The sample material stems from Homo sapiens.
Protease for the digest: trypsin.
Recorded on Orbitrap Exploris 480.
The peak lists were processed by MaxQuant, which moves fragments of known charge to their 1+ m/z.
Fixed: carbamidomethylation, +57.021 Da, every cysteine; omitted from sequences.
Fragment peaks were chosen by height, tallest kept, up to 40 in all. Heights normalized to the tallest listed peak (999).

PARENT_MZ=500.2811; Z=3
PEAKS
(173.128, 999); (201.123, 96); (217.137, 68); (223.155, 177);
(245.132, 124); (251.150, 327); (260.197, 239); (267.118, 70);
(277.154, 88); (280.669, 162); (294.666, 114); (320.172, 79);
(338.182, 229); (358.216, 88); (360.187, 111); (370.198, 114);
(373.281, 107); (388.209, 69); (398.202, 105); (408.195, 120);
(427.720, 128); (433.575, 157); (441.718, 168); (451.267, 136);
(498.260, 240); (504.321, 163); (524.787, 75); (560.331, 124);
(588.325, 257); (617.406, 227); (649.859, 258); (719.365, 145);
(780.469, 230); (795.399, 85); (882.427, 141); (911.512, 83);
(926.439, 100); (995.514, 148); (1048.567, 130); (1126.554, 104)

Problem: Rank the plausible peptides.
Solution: SLHLHMYLMLLK
Reliability: 99%
Close rivals: n/a

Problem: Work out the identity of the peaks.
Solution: a2 = 173.128; b2 = 201.123; internal-LM-CO = 217.137; internal-LH-CO = 223.155; internal-LM = 245.132; internal-LH = 251.150; y2 = 260.197; internal-YL = 277.154; b5++ = 294.666; b3-H2O = 320.172; b3 = 338.182; internal-LML = 358.216; b6++ = 360.187; y3 = 373.281; internal-HLH = 388.209; internal-MYL = 408.195; y10+++ = 433.575; b7++ = 441.718; b4 = 451.267; b8++ = 498.260; y4 = 504.321; y8++ = 524.787; a5 = 560.331; b5 = 588.325; y5 = 617.406; y10++ = 649.859; b6 = 719.365; y6 = 780.469; b7 = 882.427; y7 = 911.512; b8 = 995.514; y8 = 1048.567; b9 = 1126.554